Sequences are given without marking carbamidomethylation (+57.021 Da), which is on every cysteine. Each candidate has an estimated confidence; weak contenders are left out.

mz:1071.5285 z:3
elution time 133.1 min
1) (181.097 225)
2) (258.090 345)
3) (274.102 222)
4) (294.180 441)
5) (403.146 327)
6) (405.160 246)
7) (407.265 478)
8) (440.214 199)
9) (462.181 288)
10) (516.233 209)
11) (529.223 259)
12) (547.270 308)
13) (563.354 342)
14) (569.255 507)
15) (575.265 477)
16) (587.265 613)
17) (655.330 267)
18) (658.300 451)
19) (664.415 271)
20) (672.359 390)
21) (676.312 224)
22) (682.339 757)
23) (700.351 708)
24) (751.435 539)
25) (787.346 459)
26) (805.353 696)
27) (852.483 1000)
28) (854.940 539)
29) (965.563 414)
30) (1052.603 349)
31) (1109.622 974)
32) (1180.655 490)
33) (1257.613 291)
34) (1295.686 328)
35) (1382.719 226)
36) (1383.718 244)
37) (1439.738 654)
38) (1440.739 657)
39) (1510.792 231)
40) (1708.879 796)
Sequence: LATGDEIPCFGLTEPTAGSDAGSITSTGVLFK
P(correct): 99%
Could also be: -
Elemental formula: C140H222N34O50S; Calculated monoisotopic mass: 3211.5595 Da; Cleavages seen: 16 of 31; Protein match: Acyl-coenzyme A dehydrogenase (Bd2174, Q6ML47); Residues: 240-271; Organism: Bdellovibrio bacteriovorus; Observed mass: 3211.564 Da; Residues whose order the peaks leave open: L1-E6, P8-E14, P15-T16, S26-T27, G28-V29, F31-K32
Interpreted peaks:
258.090  int. PC
274.102  int. TGD
294.180  y2+
403.146  int. TGDE
405.160  int. PCF
407.265  y3+
440.214  b5-H2O+
462.181  int. PCFG
529.223  int. PTAGSD
563.354  y5+
569.255  b6-H2O+
575.265  int. PCFGL
587.265  b6+
672.359  a7+
676.312  int. PCFGLT
682.339  b7-H2O+
700.351  b7+
751.435  y7+
852.483  y8+
854.940  y18++
965.563  y9+
1052.603  y10+
1109.622  y11+
1180.655  y12+
1295.686  y13+
1382.719  y14+
1383.718  y14+ M+1
1439.738  y15+
1440.739  y15+ M+1
1510.792  y16+
1708.879  y18+

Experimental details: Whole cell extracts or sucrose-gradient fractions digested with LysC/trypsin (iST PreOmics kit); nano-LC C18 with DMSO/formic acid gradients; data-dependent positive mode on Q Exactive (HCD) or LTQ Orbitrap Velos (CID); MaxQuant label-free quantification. Recorded for this sample: organism: Bdellovibrio bacteriovorus; material: cells; extract: whole cell extract; method: Q Exactive, HCD, 120 min gradient. Digestion: trypsin. The experiment used HCD for fragmentation.